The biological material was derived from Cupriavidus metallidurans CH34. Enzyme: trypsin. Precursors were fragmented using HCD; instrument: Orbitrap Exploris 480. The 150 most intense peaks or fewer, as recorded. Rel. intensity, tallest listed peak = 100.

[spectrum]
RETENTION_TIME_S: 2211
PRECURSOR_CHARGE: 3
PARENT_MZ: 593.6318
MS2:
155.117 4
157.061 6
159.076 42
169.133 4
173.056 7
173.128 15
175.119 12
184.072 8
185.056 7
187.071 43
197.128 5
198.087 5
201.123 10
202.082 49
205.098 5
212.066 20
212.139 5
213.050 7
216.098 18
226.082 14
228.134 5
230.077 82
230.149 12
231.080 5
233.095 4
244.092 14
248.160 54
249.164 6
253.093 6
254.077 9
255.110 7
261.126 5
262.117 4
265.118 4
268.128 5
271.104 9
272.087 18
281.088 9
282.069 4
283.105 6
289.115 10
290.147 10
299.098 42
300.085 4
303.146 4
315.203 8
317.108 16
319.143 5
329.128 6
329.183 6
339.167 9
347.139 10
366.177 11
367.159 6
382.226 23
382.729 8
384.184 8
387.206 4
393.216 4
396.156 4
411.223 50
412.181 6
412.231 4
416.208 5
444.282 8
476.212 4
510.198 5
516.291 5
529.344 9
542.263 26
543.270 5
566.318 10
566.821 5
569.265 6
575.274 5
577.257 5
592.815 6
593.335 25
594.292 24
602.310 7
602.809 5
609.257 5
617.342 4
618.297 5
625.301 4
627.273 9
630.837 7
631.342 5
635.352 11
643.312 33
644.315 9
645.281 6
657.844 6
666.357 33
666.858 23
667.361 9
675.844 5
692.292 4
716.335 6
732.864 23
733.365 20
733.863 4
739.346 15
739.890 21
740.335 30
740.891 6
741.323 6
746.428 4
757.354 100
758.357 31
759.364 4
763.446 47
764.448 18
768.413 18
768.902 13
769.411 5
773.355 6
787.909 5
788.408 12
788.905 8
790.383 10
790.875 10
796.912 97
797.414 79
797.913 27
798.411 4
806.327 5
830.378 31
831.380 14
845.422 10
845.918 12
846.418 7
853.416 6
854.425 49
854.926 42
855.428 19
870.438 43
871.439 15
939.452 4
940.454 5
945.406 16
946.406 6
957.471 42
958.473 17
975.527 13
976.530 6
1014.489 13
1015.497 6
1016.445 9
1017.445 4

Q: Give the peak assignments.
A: y2+ = 248.160, y4+ = 444.282, y6+ = 763.446, y6++ = 382.226, y8+ = 975.527, y9++ = 566.318, y10++ = 630.837, y11++ = 666.357, y12++ = 739.890, y14++ = 796.912, y15++ = 854.425, b2+ = 187.071, b3+ = 244.092, b10+ = 1016.445, y2-H2O+ = 230.149, y11-NH3++ = 657.844, y14-H2O++ = 787.909, y15-H2O++ = 845.422, y15-NH3++ = 845.918, b3-H2O+ = 226.082, b4-H2O+ = 283.105, a2+ = 159.076, a3+ = 216.098, int. PV-CO = 169.133, int. DG = 173.056, int. VT-CO = 173.128, int. PV = 197.128, int. VT = 201.123, int. GF = 205.098, int. DGG = 230.077, int. GGF = 262.117, int. YRPV = 516.291, int. DGG isotope = 231.080, y2+ isotope = 249.164, y6++ isotope = 382.729, y9++ isotope = 566.821, y10++ isotope = 631.342, y11++ isotope = 666.858, y11++ 2nd isotope = 667.361, y6+ isotope = 764.448, y14++ isotope = 797.414, y14++ 2nd isotope = 797.913, y14++ 3rd isotope = 798.411, y15-NH3++ isotope = 846.418, y15++ isotope = 854.926, y15++ 2nd isotope = 855.428, y8+ isotope = 976.530, b10+ isotope = 1017.445

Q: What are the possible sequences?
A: ADGGFAERPDYRPVTK
Confidence in the match: 99%

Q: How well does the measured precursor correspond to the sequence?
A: The calculated m/z comes out at 593.6322, for an error of -0.7 ppm.

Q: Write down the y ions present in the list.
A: y2, y4, y6, y8, y9, y10, y11, y12, y14 and y15.

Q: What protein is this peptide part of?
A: tRNA (guanine-N(7)-)-methyltransferase (trmB, Q1LJU9), residues 227 to 242.

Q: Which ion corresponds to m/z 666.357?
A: The signal at m/z 666.357 corresponds to y11++, namely the last 11 residues (AERPDYRPVTK), charge 2+.